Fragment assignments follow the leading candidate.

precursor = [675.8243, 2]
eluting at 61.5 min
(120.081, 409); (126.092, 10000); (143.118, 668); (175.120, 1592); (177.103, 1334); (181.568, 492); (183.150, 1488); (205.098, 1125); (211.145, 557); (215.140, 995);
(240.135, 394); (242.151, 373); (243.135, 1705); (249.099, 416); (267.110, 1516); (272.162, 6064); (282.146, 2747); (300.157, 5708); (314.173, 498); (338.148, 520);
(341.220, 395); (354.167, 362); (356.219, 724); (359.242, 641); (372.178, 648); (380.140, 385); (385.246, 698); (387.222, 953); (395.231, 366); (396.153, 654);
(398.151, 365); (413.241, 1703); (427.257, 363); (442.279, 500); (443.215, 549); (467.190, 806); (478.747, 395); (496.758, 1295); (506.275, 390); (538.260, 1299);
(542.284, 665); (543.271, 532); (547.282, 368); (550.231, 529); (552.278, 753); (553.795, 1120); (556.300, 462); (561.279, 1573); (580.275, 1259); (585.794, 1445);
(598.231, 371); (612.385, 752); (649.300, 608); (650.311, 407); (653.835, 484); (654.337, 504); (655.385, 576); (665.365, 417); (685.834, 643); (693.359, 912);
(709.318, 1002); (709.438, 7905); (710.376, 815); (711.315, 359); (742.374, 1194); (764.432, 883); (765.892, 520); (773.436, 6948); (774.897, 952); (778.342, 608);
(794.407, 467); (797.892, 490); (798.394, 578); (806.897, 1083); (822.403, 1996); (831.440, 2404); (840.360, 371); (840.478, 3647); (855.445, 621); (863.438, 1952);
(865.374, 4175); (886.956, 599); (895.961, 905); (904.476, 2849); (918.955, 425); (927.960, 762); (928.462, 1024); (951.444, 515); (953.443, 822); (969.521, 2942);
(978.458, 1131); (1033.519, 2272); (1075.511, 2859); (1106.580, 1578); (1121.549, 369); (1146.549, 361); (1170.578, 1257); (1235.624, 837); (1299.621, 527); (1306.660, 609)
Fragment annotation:
175.120 → y1
550.231 → y4
649.300 → y5
778.342 → y6
865.374 → y7
978.458 → y8
1075.511 → y9
538.260 → y9 2+
1146.549 → y10
205.098 → b2
177.103 → a2
120.081 → imm(F)
Call: GFAPISEVMEDR, fairly confident, 90%
Monoisotopic mass: 1349.6286 Da
Precursor error: +4.1 ppm
Share of listed intensity explained: 13%
Bonds covered: 8 of 11
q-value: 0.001
Taxon: Saccharomyces cerevisiae
Specificity: one end was not made by the enzyme

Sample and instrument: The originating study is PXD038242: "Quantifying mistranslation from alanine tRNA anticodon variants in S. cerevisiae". Sample origin: Saccharomyces cerevisiae. The study measures how much alanine is wrongly incorporated into yeast proteins when cells express one of 57 alanine tRNAs with altered anticodons. Each strain carries a single-copy plasmid with one tRNA variant under doxycycline induction, and the proteome is analysed by LC-MS/MS to detect substitutions of the codon-specified amino acid by alanine. Digestion enzyme: trypsin. Run on Orbitrap Eclipse, fragmented with HCD.